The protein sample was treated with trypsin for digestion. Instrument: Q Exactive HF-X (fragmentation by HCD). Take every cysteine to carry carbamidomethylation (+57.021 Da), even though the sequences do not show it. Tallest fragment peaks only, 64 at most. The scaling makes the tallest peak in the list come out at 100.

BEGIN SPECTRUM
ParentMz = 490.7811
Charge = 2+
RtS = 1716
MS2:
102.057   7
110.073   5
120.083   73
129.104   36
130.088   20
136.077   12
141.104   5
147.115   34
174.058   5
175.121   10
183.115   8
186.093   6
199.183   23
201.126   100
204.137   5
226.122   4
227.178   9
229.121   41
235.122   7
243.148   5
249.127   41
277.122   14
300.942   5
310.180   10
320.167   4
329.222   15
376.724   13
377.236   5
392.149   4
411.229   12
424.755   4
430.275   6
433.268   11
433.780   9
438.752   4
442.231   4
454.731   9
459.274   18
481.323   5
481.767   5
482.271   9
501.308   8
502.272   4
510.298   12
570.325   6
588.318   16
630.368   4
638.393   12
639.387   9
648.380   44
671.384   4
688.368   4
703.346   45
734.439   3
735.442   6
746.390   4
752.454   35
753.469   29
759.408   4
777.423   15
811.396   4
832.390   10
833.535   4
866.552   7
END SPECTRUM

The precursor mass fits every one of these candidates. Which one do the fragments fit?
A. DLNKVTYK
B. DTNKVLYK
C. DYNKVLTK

A (DLNKVTYK). Matched ions (b and y): 9 for A, 4 for B and 2 for C.

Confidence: very high
Marked peaks:
- a2+, 201.126
- b2+, 229.121
- y1-H2O+, 129.104
- y1+, 147.115
- y1-NH3+, 130.088
- internal-KVT, 329.222
- y6++, 376.724
- immonium Y, 136.077
- y5+, 638.393
- y3+, 411.229
- y4+, 510.298
- y7++, 433.268
- y2+, 310.180
- precursor-NH3++, 482.271
- b6+, 671.384
- y7-NH3++, 424.755